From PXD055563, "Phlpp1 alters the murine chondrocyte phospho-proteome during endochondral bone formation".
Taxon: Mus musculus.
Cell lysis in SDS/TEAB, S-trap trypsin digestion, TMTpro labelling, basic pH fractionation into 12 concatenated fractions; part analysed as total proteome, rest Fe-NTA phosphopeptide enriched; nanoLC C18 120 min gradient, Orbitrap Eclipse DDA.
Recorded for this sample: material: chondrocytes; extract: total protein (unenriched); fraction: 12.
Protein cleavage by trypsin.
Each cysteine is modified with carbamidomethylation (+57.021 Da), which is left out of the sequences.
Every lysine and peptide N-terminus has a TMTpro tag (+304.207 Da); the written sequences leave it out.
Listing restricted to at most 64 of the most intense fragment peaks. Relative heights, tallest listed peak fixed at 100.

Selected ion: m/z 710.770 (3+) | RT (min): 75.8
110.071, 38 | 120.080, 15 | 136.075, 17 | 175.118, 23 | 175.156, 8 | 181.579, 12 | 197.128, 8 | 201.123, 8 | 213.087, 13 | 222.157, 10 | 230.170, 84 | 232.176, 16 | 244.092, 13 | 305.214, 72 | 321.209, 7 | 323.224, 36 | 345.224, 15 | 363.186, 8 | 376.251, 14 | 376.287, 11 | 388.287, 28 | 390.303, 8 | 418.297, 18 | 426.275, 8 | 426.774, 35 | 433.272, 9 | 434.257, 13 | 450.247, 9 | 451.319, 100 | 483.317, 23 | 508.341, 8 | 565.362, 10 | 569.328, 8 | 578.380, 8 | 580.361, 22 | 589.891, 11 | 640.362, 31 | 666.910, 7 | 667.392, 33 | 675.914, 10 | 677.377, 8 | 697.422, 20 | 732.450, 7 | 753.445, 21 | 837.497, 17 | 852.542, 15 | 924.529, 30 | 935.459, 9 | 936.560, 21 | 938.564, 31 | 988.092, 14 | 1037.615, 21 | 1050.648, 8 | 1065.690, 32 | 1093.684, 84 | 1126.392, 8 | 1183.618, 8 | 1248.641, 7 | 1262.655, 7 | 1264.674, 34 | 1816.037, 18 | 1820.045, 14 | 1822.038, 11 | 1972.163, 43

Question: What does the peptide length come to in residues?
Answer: Its length is 11 residues.

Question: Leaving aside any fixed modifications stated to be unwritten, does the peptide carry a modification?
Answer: No reportable modification.

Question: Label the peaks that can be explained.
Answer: 451.319 = y1, 1093.684 = b4, 305.214 = whole tag, 426.774 = b2^2+, 667.392 = y3, 1065.690 = a4, 924.529 = y6, 483.317 = b3^2+, 580.361 = y2, 1037.615 = y7, 837.497 = y5, 852.542 = b2, 675.914 = b7^2+, 666.910 = b7-H2O^2+, 732.450 = b8^2+

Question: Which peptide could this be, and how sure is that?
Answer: {"KDLQISGLSEK": "99%"}

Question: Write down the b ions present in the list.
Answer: b2, b3, b4, b7 and b8.

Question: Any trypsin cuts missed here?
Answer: 1 found, after K1.